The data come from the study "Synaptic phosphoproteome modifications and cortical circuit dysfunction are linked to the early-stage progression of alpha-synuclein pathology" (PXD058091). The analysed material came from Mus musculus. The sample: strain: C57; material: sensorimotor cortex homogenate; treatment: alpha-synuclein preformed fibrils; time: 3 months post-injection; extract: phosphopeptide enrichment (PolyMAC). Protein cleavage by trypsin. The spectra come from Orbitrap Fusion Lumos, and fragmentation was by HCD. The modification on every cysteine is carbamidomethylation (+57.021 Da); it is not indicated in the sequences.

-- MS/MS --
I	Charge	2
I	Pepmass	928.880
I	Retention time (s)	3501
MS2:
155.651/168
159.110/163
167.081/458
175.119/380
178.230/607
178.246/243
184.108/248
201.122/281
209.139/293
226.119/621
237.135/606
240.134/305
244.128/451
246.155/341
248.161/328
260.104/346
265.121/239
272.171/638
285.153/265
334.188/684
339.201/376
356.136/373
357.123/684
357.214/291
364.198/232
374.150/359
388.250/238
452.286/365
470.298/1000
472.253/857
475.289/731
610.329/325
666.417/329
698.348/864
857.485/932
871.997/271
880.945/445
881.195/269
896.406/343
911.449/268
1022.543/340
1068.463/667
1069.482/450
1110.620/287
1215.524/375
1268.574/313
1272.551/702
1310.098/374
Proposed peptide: QMNLGFGDES(+79.97)PEPEAR, secure, 99%
Mods: phosphorylation on S10
Elemental formula: C74H114N21O31PS
Bonds covered: 6 of 15
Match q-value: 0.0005
Measured neutral mass: 1855.745 Da
Order not shown by the fragments: Q1-M2, L4-S10, P11-E12, P13-E14
Assigned peaks:
175.119: y1
246.155: y2
260.104: b2
356.136: b3-H2O
357.123: b3-NH3
374.150: b3
472.253: y4
698.348: y6
896.406: y8-H3PO4
1068.463: y10-H3PO4
1215.524: y11-H3PO4
1272.551: y12-H3PO4